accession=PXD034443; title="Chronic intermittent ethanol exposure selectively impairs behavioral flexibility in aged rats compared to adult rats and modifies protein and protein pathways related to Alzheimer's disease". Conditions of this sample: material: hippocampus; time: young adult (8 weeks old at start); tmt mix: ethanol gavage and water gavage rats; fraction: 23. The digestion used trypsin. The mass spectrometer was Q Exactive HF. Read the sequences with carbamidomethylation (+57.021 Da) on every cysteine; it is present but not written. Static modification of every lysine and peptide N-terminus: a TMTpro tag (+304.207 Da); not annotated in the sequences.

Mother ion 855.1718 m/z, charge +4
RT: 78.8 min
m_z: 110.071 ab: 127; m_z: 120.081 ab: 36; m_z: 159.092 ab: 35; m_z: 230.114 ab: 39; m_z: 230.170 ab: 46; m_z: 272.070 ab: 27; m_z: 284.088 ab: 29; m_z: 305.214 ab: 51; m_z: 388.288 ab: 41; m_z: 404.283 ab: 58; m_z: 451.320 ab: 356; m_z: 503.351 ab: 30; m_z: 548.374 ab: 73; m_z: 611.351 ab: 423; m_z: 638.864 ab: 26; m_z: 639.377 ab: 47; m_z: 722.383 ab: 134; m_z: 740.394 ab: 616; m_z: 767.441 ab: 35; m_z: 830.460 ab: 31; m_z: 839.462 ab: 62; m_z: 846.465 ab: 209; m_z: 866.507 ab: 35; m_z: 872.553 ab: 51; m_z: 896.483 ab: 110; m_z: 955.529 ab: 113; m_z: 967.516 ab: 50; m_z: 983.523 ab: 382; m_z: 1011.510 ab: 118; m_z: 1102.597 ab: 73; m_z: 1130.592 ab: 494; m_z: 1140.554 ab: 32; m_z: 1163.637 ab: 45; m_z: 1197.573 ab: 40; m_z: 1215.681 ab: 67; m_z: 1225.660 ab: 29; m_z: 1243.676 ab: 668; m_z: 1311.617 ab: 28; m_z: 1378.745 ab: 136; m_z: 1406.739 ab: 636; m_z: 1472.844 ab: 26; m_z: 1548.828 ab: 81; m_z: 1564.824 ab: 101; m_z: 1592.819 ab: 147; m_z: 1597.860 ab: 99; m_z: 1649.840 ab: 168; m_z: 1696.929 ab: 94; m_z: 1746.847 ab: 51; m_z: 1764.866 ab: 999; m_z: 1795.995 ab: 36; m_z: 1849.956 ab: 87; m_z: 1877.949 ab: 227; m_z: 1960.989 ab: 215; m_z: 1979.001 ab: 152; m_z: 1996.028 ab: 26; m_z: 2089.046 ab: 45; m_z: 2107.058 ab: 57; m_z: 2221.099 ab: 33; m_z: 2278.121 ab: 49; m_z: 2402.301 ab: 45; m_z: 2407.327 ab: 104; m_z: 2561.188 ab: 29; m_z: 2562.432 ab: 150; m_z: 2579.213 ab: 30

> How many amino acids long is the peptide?
The peptide has 24 residues.

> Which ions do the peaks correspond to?
m/z 110.071: immonium H
m/z 120.081: immonium F
m/z 159.092: immonium W
m/z 230.114: TQ internal
m/z 305.214: cleaved tag
m/z 404.283: b1
m/z 451.320: y1
m/z 503.351: b2
m/z 611.351: y2
m/z 722.383: y3-H2O
m/z 740.394: y3
m/z 839.462: y4
m/z 846.465: b5
m/z 896.483: y5
m/z 955.529: a6
m/z 983.523: b6
m/z 1011.510: y6
m/z 1102.597: a7
m/z 1130.592: b7
m/z 1140.554: y7
m/z 1197.573: y8
m/z 1215.681: a8
m/z 1225.660: b8-H2O
m/z 1243.676: b8
m/z 1311.617: y9
m/z 1378.745: a9
m/z 1406.739: b9
m/z 1564.824: a10
m/z 1592.819: b10
m/z 1649.840: b11
m/z 1746.847: b12-H2O
m/z 1764.866: b12
m/z 1849.956: a13
m/z 1877.949: b13
m/z 1960.989: b14-H2O
m/z 1979.001: b14
m/z 2089.046: b15-H2O
m/z 2107.058: b15
m/z 2221.099: b16
m/z 2278.121: b17
m/z 2561.188: b20-H2O
m/z 2579.213: b20

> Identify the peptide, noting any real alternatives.
VVNNDHFLYWGDITQNGEDGVECK [very strong]

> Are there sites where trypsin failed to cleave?
Zero missed sites.

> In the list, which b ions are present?
b1, b2, b5, b6, b7, b8, b9, b10, b11, b12, b13, b14, b15, b16, b17 and b20.

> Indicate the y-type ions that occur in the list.
y1, y2, y3, y4, y5, y6, y7, y8 and y9.